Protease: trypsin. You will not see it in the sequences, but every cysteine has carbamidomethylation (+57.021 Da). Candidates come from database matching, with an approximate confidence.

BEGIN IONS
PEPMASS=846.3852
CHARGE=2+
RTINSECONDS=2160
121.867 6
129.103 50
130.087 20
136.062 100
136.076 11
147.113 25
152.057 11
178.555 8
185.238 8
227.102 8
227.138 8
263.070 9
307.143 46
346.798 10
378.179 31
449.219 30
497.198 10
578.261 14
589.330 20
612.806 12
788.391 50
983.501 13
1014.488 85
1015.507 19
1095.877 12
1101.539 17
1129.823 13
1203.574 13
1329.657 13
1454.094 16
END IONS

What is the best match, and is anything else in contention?
1. AGVDM[+15.9949]TSPEPIEAACK, 99%

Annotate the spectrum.
- 147.113: y1
- 307.143: y2
- 378.179: y3
- 449.219: y4
- 578.261: y5
- 788.391: y7
- 1014.488: y9
- 1101.539: y10
- 129.103: y1-H2O
- 130.087: y1-NH3
- 227.102: internal PE
- 263.070: internal DM[+15.9949]

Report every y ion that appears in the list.
y1, y2, y3, y4, y5, y7, y9 and y10.

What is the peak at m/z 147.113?
The signal at m/z 147.113 corresponds to y1, namely the last residue (K), charge 1+.

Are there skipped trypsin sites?
Missed cleavages: none.

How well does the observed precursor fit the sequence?
The theoretical m/z is 846.3844, which gives an error of +1.0 ppm.